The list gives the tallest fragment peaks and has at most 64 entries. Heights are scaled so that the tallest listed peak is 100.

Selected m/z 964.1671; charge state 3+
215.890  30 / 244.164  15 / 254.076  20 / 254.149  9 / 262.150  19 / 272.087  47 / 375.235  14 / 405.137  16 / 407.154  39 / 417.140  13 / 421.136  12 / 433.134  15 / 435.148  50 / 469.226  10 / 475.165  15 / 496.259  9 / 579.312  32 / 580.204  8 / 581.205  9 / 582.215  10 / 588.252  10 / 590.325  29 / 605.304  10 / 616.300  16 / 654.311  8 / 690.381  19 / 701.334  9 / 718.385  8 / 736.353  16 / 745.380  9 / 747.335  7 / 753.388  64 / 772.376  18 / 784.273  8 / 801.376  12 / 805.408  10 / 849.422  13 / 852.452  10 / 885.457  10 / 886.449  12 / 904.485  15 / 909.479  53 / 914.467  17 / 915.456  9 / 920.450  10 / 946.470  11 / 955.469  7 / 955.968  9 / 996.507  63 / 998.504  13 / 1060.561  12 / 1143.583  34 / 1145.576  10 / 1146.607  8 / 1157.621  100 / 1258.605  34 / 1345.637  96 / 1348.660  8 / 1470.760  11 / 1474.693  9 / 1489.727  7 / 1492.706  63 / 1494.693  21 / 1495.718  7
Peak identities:
ion	m/z
y2 +PK	244.164
y6	690.381
y7 +D	805.408
y8 +V	904.485
y10 +GV	1060.561
y11 +P	1157.621
y11++	579.312
b4	475.165
b5 +I	588.252
b6 +L	701.334
b7 +A	772.376
b8 +I	885.457
b13	1489.727
b13++	745.380
b23-H2O++	1258.605
int PGV	254.149
Putative peptide: SEEEILAISKNFQMIPGVVDGEFLPK
Match probability: 90%
Chemical formula: C131H208N30O41S
Monoisotopic mass: 2889.4834 Da
Bond coverage: 12 of 25
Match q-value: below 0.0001
Precursor neutral mass: 2889.479 Da

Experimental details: Organism: Mus musculus. Conditions of this sample: strain: C57BL/6; material: jejunum enterocytes. Enzymatic digestion was performed using trypsin. Fragmentation = HCD.